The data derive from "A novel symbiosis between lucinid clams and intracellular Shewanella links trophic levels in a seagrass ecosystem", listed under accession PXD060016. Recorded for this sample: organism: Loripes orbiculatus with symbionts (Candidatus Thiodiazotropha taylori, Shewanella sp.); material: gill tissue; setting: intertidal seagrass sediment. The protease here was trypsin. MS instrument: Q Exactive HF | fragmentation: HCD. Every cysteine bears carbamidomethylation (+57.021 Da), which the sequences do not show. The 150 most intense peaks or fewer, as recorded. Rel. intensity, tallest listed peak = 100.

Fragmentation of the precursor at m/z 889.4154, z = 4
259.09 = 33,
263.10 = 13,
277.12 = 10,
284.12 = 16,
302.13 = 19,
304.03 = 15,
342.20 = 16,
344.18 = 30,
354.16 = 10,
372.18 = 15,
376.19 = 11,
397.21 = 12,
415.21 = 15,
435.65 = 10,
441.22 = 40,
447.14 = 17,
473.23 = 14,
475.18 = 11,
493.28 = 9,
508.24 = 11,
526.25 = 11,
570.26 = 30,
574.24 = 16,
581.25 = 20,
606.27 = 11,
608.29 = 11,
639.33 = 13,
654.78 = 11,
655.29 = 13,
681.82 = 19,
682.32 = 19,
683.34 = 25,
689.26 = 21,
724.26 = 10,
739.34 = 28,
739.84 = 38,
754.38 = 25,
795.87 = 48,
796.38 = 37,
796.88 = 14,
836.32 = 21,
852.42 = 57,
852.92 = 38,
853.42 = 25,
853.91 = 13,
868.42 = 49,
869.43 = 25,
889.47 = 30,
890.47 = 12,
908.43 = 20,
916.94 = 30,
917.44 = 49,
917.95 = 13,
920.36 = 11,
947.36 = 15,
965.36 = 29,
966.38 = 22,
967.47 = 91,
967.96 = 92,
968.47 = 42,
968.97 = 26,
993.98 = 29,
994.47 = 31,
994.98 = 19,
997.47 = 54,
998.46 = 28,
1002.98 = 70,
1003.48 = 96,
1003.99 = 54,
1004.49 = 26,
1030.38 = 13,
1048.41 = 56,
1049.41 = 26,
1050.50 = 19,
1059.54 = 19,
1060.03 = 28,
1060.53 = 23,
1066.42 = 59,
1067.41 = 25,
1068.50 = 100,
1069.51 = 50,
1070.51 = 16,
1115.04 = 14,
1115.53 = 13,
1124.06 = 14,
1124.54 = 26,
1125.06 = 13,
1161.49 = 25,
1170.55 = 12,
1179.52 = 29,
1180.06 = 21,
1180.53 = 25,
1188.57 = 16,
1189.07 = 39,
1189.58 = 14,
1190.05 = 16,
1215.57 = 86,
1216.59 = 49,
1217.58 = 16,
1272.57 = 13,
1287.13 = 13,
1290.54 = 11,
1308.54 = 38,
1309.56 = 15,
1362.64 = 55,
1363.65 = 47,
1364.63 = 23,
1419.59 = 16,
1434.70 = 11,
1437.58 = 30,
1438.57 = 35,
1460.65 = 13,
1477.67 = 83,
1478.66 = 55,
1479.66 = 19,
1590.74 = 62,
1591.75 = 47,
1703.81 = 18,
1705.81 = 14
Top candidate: LESDEDFETLEELATEILDFFAENALEHER
P(correct): 0.99
Also possible: n/a
Modified residues: none | Molecular formula: C156H232N36O59 | Calculated mass: 3553.6260 Da | Error: +1.8 ppm | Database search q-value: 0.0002 | Residues the ladder does not order: L1-E5, H28-R30
Peak assignments:
441.22  y3+
570.26  y4+
683.34  y5+
754.38  y6+
868.42  y7+
997.47  y8+
1068.50  y9+
1215.57  y10+
608.29  y10++
1362.64  y11+
681.82  y11++
1477.67  y12+
739.34  y12++
1590.74  y13+
795.87  y13++
1703.81  y14+
852.42  y14++
916.94  y15++
967.47  y16++
1002.98  y17++
1059.54  y18++
1124.06  y19++
1188.57  y20++
574.24  b5+
689.26  b6+
836.32  b7+
965.36  b8+
1066.42  b9+
1179.52  b10+
1308.54  b11+
1437.58  b12+
277.12  y4-NH3++
1050.50  y9-H2O+
526.25  y9-NH3++
1460.65  y12-NH3+
908.43  y15-NH3++
993.98  y17-H2O++
1115.04  y19-H2O++
1180.06  y20-NH3++
1287.13  y22-NH3++
947.36  b8-H2O+
1048.41  b9-H2O+
1161.49  b10-H2O+
1290.54  b11-H2O+
1419.59  b12-H2O+
259.09  int EE
263.10  int DF
284.12  int ATE-H2O
302.13  int ATE
342.20  int ILD
344.18  int ETL
354.16  int LEE-H2O
372.18  int LEE
376.19  int LDF
415.21  int ELAT
447.14  int SDED
682.32  y11++ isotope
739.84  y12++ isotope
796.38  y13++ isotope
796.88  y13++ 2nd isotope
917.44  y15++ isotope
917.95  y15++ 2nd isotope
967.96  y16++ isotope
968.47  y16++ 2nd isotope
968.97  y16++ 3rd isotope
994.47  y17-H2O++ isotope
994.98  y17-H2O++ 2nd isotope
1003.48  y17++ isotope
1003.99  y17++ 2nd isotope
1004.49  y17++ 3rd isotope
1049.41  b9-H2O+ isotope
1069.51  y9+ isotope
1070.51  y9+ 2nd isotope
1115.53  y19-H2O++ isotope
1180.53  b10+ isotope
1189.07  y20++ isotope
1189.58  y20++ 2nd isotope
1363.65  y11+ isotope
1591.75  y13+ isotope